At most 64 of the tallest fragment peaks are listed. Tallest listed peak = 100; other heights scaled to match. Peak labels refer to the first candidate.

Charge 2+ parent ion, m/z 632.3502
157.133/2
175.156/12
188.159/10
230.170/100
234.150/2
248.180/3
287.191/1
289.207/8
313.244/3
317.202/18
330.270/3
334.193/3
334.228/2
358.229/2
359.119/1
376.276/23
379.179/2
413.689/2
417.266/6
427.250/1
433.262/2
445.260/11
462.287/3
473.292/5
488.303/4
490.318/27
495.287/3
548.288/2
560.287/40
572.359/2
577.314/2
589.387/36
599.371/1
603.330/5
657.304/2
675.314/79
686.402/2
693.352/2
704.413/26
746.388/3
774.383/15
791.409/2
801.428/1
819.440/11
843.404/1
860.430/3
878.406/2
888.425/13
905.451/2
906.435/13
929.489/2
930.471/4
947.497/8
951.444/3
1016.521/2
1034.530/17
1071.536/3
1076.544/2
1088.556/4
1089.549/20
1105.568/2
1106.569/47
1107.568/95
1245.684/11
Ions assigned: 376.28 = y1 +K(+229.16), 490.32 = y2 +N, 589.39 = y3 +V, 704.41 = y4 +D, 819.44 = y5 +D, 947.50 = y6 +Q, 317.20 = b1 +(+229.16)-S, 445.26 = b2 +Q, 560.29 = b3 +D, 675.31 = b4 +D, 774.38 = b5 +V, 888.43 = b6 +N, 473.29 = y2-NH3, 572.36 = y3-NH3, 686.40 = y4-H2O, 801.43 = y5-H2O, 929.49 = y6-H2O, 930.47 = y6-NH3, 427.25 = b2-H2O, 657.30 = b4-H2O, 289.21 = a1, 417.27 = a2, 746.39 = a5, 860.43 = a6, 359.12 = QDD internal, 230.17 = tag ion
Best candidate: (+229.16)-SQDDVNK(+229.16) [0.99]
Molecular formula: C47[13C]8H92N12[15N]2O19
Monoisotopic mass: 1262.6872 Da
Error: -1.1 ppm
Share of listed intensity explained: 60%
Backbone bonds with an ion: 6 of 6
Protein match: Collagen alpha-1(XIV) chain (Col14a1, Q80X19)
Observed mass: 1262.686 Da

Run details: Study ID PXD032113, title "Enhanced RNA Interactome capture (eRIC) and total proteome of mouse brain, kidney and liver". Organism of origin: Mus musculus. The sample: strain: C57BL/6J; genotype: wild type. Digestion protease: trypsin. The experiment used Orbitrap Fusion Lumos as its mass spectrometer.